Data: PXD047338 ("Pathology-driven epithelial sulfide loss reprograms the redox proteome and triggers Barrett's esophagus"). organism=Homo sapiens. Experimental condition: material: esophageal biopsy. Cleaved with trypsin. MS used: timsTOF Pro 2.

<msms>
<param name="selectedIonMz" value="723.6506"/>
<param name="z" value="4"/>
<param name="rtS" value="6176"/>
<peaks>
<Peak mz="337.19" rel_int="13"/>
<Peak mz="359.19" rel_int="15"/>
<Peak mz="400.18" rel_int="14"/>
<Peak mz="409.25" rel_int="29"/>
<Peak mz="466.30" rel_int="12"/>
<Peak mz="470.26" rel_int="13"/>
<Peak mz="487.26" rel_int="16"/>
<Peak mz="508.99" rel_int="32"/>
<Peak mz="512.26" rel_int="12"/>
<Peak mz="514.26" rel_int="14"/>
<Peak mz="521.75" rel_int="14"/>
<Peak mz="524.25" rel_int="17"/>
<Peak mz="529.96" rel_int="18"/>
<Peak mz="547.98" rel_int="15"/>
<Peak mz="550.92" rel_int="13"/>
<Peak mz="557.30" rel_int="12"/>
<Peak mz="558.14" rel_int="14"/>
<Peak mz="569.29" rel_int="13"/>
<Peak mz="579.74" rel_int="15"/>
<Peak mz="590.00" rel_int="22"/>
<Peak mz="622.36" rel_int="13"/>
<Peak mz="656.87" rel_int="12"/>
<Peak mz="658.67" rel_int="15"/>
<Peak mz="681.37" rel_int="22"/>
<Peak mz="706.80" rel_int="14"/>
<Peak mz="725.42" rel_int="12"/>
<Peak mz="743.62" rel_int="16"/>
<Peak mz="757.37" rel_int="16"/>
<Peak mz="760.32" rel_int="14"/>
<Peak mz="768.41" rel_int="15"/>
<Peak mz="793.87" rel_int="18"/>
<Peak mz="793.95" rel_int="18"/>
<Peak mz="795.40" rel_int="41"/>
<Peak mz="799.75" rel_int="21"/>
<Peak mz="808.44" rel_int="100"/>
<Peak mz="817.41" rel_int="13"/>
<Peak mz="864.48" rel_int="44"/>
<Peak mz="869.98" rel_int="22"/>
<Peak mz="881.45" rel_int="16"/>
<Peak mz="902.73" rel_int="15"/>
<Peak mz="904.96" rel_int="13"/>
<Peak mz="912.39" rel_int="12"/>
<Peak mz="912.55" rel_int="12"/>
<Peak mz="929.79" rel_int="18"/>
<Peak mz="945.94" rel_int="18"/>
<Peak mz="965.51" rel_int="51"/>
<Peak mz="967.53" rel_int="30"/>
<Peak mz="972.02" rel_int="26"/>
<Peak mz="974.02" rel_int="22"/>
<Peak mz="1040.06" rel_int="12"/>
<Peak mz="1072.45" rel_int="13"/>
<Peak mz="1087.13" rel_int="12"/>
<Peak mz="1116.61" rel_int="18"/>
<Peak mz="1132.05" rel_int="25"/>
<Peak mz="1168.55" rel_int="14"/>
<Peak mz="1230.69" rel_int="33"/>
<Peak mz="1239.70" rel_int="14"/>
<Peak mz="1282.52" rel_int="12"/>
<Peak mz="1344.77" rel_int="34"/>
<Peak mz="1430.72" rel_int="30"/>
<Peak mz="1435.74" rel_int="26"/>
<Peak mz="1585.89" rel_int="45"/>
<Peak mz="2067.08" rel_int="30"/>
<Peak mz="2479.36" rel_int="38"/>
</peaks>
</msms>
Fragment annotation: y4 at 524.25, y8 at 864.48, y9 at 965.51, y14 at 1435.74, y17++ at 904.96, b11 at 1230.69, b14 at 1585.89, b20-H2O at 2067.08
Best hit: KKLISPESTVM[+15.9949]LLEAQAATGGIIDPHR, probability 90%
Modifications: oxidation on M11
Theoretical neutral mass: 2890.5586 Da
Precursor mass error: +5.1 ppm
Matched intensity: 19%
Cleavages seen: 7 of 26
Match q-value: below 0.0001
Protein match: Desmoplakin (DSP, P15924)
Residues: 2037-2063
Organism: Homo sapiens
Precursor neutral mass: 2890.573 Da